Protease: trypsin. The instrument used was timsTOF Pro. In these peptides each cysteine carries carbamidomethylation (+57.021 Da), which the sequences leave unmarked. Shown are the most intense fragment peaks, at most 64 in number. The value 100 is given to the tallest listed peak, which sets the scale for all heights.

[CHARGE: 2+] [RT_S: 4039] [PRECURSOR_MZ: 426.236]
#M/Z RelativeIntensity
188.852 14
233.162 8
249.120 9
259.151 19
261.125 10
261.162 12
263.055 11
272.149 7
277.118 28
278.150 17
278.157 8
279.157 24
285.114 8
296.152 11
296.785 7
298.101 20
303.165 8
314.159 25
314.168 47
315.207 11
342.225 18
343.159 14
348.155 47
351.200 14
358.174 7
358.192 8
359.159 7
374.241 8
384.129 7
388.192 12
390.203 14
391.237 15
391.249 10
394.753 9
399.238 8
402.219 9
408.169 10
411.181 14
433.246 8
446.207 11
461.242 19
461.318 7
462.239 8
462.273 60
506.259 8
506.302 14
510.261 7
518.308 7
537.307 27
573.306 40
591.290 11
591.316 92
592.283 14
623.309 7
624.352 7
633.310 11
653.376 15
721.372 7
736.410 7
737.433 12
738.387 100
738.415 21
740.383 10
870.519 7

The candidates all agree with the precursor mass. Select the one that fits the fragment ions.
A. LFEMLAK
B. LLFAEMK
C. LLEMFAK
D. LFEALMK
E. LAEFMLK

Option D, LFEALMK.

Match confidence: almost certain, 99%
Annotation:
* 233.162 = a2
* 261.125 = y2-NH3
* 261.162 = b2
* 278.150 = y2
* 348.155 = internal FEA
* 390.203 = b3
* 391.237 = y3
* 433.246 = a4
* 461.242 = b4
* 462.273 = y4
* 573.306 = y5-H2O
* 591.316 = y5
* 738.387 = y6